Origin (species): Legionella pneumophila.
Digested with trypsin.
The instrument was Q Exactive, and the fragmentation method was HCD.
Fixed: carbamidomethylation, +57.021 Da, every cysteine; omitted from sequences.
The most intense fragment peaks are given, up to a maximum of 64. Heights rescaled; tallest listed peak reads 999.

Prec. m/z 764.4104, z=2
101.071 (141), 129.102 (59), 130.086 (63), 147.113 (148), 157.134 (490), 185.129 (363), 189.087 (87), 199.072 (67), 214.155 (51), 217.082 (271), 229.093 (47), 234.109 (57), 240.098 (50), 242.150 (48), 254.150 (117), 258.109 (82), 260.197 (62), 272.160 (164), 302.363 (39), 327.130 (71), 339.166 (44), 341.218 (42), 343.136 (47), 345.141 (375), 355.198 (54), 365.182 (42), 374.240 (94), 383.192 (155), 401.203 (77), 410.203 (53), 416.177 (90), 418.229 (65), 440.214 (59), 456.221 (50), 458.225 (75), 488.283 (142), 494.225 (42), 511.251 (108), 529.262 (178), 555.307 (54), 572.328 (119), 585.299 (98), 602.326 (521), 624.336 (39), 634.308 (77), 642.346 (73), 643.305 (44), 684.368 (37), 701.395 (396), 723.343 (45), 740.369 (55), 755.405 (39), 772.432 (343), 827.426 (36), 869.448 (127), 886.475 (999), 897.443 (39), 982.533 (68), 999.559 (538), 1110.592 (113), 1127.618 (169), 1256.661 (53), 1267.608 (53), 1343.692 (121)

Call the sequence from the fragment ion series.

For precursor m/z 764.4104 and charge 2+: neutral mass 1526.806 Da.

The y series is read from the C-terminus and starts from water plus a proton (19.018):
y1 147.113: +128.095 = K
y2 260.197: +113.084 = L/I
y3 374.240: +114.043 = N
y4 488.283: +114.043 = N
y5 602.326: +114.043 = N
y6 701.395: +99.069 = V
y7 772.432: +71.037 = A
y8 886.475: +114.043 = N
y9 999.559: +113.084 = L/I
y10 1127.618: +128.059 = Q
y11 1256.661: +129.043 = E
y12 1343.692: +87.031 = S
What is left from the last y ion to MH+: 184.12 = a gap (could be A + L/I, in either order)

In the b series, reading runs from the N-terminus and begins at a proton (1.007):
b2 185.129: +184.122 = a gap (could be A + L/I, in either order)
b3 272.160: +87.031 = S
b4 401.203: +129.043 = E
b5 529.262: +128.059 = Q
b6 642.346: +113.084 = L/I
b8 827.426: +185.080 = a gap (could be A + N, or G + Q, in either order)

Reading, N- to C-terminus: <184.122>SEQLNAVNNNLK (unresolved stretches are given as masses). L is written for L/I.

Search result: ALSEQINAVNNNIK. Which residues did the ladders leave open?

AL weighs 184.121, for the gap of 184.122.
The whole peptide comes to 1526.805 Da, against 1526.806 measured.

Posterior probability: 99%
Assigned peaks: [(101.071, "imm. Q"), (129.102, "y(1)-H2O"), (130.086, "y(1)-NH3"), (147.113, "y(1)"), (157.134, "a(2)"), (185.129, "b(2)"), (189.087, "SE-CO internal"), (199.072, "SE-H2O internal"), (214.155, "QI-CO internal"), (217.082, "SE internal"), (229.093, "NN internal"), (240.098, "EQ-H2O internal"), (242.150, "QI internal"), (254.150, "b(3)-H2O"), (258.109, "EQ internal"), (260.197, "y(2)"), (272.160, "b(3)"), (327.130, "SEQ-H2O internal"), (343.136, "NNN internal"), (345.141, "SEQ internal"), (374.240, "y(3)"), (383.192, "b(4)-H2O"), (401.203, "b(4)"), (456.221, "NNNI internal"), (458.225, "LSEQ internal"), (488.283, "y(4)"), (511.251, "b(5)-H2O"), (529.262, "b(5)"), (585.299, "y(5)-NH3"), (602.326, "y(5)"), (624.336, "b(6)-H2O"), (642.346, "b(6)"), (684.368, "y(6)-NH3"), (701.395, "y(6)"), (755.405, "precursor-H2O^2"), (772.432, "y(7)"), (827.426, "b(8)"), (869.448, "y(8)-NH3"), (886.475, "y(8)"), (982.533, "y(9)-NH3"), (999.559, "y(9)"), (1110.592, "y(10)-NH3"), (1127.618, "y(10)"), (1256.661, "y(11)"), (1343.692, "y(12)")]